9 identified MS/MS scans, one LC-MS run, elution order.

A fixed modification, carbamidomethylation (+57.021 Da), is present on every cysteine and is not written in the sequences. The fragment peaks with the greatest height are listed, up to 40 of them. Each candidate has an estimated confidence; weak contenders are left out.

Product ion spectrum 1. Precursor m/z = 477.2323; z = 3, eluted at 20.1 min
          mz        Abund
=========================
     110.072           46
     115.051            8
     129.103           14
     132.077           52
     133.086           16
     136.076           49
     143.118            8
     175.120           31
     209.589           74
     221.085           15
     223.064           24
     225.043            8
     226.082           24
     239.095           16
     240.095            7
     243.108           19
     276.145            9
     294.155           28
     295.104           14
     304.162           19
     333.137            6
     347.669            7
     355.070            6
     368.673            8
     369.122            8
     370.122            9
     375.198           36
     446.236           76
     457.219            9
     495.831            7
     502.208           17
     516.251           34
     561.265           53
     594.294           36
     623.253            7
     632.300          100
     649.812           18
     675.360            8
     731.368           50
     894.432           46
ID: NQGVHYVADAAER (firm, 99%)
Formula: C60H92N20O21
Measured neutral mass: 1428.675 Da
Peaks accounted for: Imm-H = 110.072; Imm-Y = 136.076; y1 = 175.120; b2-NH3 = 226.082; b2 = 243.108; int(GVH) = 294.155; y2 = 304.162; y3 = 375.198; y4 = 446.236; int(GVHY) = 457.219; y9 2+ = 516.251; y5 = 561.265; y11 2+ = 594.294; y6 = 632.300; y12-NH3 2+ = 649.812; y7 = 731.368; y8 = 894.432

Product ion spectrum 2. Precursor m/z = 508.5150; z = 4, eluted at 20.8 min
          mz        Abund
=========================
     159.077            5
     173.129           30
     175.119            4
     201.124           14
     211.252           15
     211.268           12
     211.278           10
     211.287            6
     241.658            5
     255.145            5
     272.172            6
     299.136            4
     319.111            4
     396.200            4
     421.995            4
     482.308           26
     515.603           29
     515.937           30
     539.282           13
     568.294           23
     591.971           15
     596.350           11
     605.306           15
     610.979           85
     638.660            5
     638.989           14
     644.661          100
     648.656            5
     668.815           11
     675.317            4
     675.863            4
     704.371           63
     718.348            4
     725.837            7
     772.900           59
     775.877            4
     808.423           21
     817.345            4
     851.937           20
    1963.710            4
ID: VTGASAHGSRPEEGVNPLPR (firm, 99%)
Formula: C85H139N29O29
Measured neutral mass: 2030.031 Da
Peaks accounted for: int(TG) = 159.077; a2 = 173.129; y1 = 175.119; b2 = 201.124; y4 2+ = 241.658; y2-NH3 = 255.145; y2 = 272.172; y4 = 482.308; y14 3+ = 515.603; y14 3+ iso1 = 515.937; y15 3+ = 539.282; y16 3+ = 568.294; y17 3+ = 591.971; y5 = 596.350; y18 3+ = 610.979; y19 3+ = 644.661; b14 2+ = 668.815; y12 2+ = 675.863; y13 2+ = 704.371; b15 2+ = 718.348; y14 2+ = 772.900; y15 2+ = 808.423; y16 2+ = 851.937

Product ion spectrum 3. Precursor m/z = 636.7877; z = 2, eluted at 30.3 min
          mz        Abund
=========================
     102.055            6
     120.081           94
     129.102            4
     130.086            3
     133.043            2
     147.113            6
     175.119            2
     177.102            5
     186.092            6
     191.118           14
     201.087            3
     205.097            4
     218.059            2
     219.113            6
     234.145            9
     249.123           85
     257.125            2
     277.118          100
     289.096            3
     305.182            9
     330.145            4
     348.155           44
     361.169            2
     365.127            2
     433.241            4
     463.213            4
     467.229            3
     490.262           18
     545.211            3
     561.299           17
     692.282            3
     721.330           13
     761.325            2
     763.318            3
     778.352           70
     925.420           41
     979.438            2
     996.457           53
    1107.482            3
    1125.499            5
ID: FEAFGCAGQASK (firm, 99%)
Formula: C55H81N15O18S
Measured neutral mass: 1271.561 Da
Peaks accounted for: Imm-E = 102.055; Imm-F = 120.081; y1-H2O = 129.102; y1-NH3 = 130.086; Imm-C(cam) = 133.043; y1 = 147.113; int(FG-CO) = 177.102; int(AF-CO) = 191.118; int(EA) = 201.087; int(FG) = 205.097; int(GC) = 218.059; int(AF) = 219.113; y2 = 234.145; a2 = 249.123; int(AGQ) = 257.125; b2 = 277.118; int(GCA) = 289.096; y3 = 305.182; b3-H2O = 330.145; b3 = 348.155; y7 2+ = 361.169; int(FGC) = 365.127; y4 = 433.241; y9 2+ = 463.213; y5 = 490.262; y6 = 561.299; y7 = 721.330; y8-NH3 = 761.325; y8 = 778.352; y9 = 925.420; y10-NH3 = 979.438; y10 = 996.457; y11-H2O = 1107.482; y11 = 1125.499

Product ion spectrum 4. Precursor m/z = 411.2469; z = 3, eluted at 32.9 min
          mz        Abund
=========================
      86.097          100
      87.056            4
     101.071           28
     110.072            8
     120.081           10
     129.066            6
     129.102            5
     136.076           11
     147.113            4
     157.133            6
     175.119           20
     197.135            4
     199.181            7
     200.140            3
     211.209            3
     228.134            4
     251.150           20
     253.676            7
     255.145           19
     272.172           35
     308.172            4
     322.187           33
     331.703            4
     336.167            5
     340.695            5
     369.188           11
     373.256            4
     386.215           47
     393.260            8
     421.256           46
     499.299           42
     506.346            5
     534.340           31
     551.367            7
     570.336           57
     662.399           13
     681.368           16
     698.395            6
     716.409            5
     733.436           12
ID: LHAVLQALNPR (firm, 99%)
Formula: C55H94N18O14
Measured neutral mass: 1230.719 Da
Peaks accounted for: Imm-L/I = 86.097; Imm-N = 87.056; Imm-Q = 101.071; Imm-H = 110.072; y1 = 175.119; int(LN-CO) = 200.140; int(LN) = 228.134; b2 = 251.150; y2-NH3 = 255.145; y2 = 272.172; int(HAV) = 308.172; b3 = 322.187; b6 2+ = 331.703; y3-NH3 = 369.188; y3 = 386.215; a4 = 393.260; b4 = 421.256; y4 = 499.299; a5 = 506.346; b5 = 534.340; y5 = 570.336; b6 = 662.399; y6-NH3 = 681.368; y6 = 698.395; b7-NH3 = 716.409; b7 = 733.436

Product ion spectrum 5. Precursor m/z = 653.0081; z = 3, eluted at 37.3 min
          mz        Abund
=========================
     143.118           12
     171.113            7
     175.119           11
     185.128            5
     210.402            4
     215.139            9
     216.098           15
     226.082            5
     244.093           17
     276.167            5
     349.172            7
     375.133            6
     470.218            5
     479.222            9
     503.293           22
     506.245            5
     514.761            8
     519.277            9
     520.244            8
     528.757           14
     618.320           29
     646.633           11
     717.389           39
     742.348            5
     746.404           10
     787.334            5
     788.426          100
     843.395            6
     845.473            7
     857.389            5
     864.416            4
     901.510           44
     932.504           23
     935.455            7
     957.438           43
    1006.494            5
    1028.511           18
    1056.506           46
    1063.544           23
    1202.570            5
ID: GLNDRGETNVIAVDNLTR (firm, 99%)
Formula: C80H137N27O30
Measured neutral mass: 1956.002 Da
Peaks accounted for: a2 = 143.118; b2 = 171.113; y1 = 175.119; int(IA) = 185.128; int(LT) = 215.139; int(TN) = 216.098; y2 = 276.167; b9-H2O 2+ = 470.218; b9 2+ = 479.222; y4 = 503.293; b10-NH3 2+ = 520.244; b10 2+ = 528.757; y5 = 618.320; y6 = 717.389; b7 = 742.348; y7 = 788.426; b8 = 843.395; y8 = 901.510; b9 = 957.438; a10 = 1028.511; b10 = 1056.506
Likely also present: NEMSVNIGISDK [z=2] - b2 = 244.093; y3 = 349.172; b3 = 375.133; y5 = 519.277; y7 = 746.404; y8 = 845.473; y9 = 932.504; y10 = 1063.544

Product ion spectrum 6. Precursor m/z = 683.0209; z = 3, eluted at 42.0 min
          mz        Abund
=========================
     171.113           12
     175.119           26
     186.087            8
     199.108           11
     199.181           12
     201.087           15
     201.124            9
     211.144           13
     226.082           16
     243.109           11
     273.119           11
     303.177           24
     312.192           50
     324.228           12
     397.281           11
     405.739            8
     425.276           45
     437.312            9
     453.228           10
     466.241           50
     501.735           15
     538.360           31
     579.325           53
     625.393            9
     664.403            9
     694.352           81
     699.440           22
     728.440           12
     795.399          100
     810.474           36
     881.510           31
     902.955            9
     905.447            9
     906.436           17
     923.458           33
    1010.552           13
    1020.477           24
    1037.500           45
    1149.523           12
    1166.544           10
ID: TPLIISGQAENQTDLYQR (firm, 98%)
Formula: C88H143N25O31
Measured neutral mass: 2046.041 Da
Peaks accounted for: a2 = 171.113; y1 = 175.119; int(GQ) = 186.087; b2 = 199.108; int(AE) = 201.087; int(IS) = 201.124; int(PL) = 211.144; int(NQ) = 243.109; int(SGQ) = 273.119; y2 = 303.177; b3 = 312.192; int(PLI) = 324.228; a4 = 397.281; b4 = 425.276; int(PLII) = 437.312; y7-H2O 2+ = 453.228; y3 = 466.241; b5 = 538.360; y4 = 579.325; b6 = 625.393; b7-H2O = 664.403; y5 = 694.352; y6 = 795.399; b8 = 810.474; b9 = 881.510; y7-H2O = 905.447; y7-NH3 = 906.436; y7 = 923.458; b10 = 1010.552; y8-NH3 = 1020.477; y8 = 1037.500; y9-NH3 = 1149.523; y9 = 1166.544

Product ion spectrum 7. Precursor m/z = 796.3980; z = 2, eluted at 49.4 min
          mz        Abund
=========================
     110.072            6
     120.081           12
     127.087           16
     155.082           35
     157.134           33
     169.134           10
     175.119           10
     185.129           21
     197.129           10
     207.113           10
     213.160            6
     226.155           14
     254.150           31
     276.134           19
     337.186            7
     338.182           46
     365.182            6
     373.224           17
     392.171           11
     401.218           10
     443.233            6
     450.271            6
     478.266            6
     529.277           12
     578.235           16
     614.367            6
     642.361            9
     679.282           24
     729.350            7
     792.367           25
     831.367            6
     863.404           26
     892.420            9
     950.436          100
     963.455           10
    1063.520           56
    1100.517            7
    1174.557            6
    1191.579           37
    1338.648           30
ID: GPVFQISALTGEGCR (firm, 99%)
Formula: C68H110N20O22S
Measured neutral mass: 1590.781 Da
Peaks accounted for: Imm-F = 120.081; a2 = 127.087; b2 = 155.082; int(AL-CO) = 157.134; int(PV-CO) = 169.134; y1 = 175.119; int(AL) = 185.129; int(PV) = 197.129; a3 = 226.155; b3 = 254.150; int(FQ) = 276.134; a4 = 373.224; y3 = 392.171; b4 = 401.218; b5 = 529.277; y5 = 578.235; a6 = 614.367; b6 = 642.361; y6 = 679.282; y7 = 792.367; y8 = 863.404; y9 = 950.436; y10 = 1063.520; y11-NH3 = 1174.557; y11 = 1191.579; y12 = 1338.648

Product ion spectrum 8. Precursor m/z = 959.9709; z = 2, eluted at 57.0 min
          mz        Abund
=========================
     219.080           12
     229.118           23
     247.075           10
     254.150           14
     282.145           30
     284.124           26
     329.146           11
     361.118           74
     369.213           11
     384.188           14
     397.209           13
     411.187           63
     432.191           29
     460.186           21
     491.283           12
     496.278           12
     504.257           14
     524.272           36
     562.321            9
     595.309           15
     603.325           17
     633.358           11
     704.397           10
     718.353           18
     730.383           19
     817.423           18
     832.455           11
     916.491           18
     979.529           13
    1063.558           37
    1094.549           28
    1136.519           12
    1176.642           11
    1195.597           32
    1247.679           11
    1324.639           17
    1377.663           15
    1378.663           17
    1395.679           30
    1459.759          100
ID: DMGGVPDAIFVVDVGYHK (firm, 99%)
Formula: C87H131N21O26S
Measured neutral mass: 1917.927 Da
Peaks accounted for: a2 = 219.080; b2 = 247.075; int(GVP) = 254.150; int(PDA) = 284.124; b4 = 361.118; int(PDAI) = 397.209; a5 = 432.191; b5 = 460.186; y4 = 504.257; y5 = 603.325; y6 = 718.353; y13 2+ = 730.383; y7 = 817.423; y8 = 916.491; y9 = 1063.558; y10 = 1176.642; y11 = 1247.679; y13 = 1459.759

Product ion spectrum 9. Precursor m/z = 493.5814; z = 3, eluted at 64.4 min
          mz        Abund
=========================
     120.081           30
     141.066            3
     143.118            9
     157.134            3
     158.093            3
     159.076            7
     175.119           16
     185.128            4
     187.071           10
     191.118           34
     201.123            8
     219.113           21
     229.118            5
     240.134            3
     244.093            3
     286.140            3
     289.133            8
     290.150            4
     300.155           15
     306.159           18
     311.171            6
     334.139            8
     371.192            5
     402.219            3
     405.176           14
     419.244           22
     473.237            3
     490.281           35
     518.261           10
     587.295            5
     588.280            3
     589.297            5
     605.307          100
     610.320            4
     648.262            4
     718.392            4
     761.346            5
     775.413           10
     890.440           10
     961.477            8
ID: AFADIADGIDALMR (firm, 99%)
Formula: C64H103N17O21S
Measured neutral mass: 1477.722 Da
Peaks accounted for: Imm-F = 120.081; int(IA-CO) = 157.134; y1-NH3 = 158.093; int(AD-CO) = 159.076; y1 = 175.119; int(IA) = 185.128; int(AD) = 187.071; a2 = 191.118; int(DI-CO) = 201.123; b2 = 219.113; int(DI) = 229.118; int(ADG) = 244.093; int(DGI) = 286.140; y2-NH3 = 289.133; b3 = 290.150; int(ADI) = 300.155; y2 = 306.159; int(FAD) = 334.139; int(ADIA) = 371.192; y3-NH3 = 402.219; b4 = 405.176; y3 = 419.244; y4 = 490.281; b5 = 518.261; y5-H2O = 587.295; y5-NH3 = 588.280; b6 = 589.297; y5 = 605.307; y6 = 718.392; b8 = 761.346; y7 = 775.413; y8 = 890.440; y9 = 961.477

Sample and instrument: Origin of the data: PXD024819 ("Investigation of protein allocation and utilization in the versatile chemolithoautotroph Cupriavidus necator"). The sample was taken from Cupriavidus necator H16. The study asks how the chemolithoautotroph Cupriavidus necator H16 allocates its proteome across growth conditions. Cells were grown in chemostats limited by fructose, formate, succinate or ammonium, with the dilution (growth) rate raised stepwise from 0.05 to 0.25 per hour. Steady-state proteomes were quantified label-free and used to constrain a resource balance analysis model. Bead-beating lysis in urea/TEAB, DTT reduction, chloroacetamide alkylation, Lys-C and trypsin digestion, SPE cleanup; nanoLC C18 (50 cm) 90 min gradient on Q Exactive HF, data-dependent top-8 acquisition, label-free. Recorded for this sample: strain: H16 (DSM 428); genome: GCA_000009285.2; material: whole cells; setting: chemostat steady state; medium: minimal medium, ammonium limitation (fructose carbon source); dilution rate: 0.20 per hour. For digestion, trypsin was used. Acquisition details: instrument Q Exactive HF, fragmentation HCD.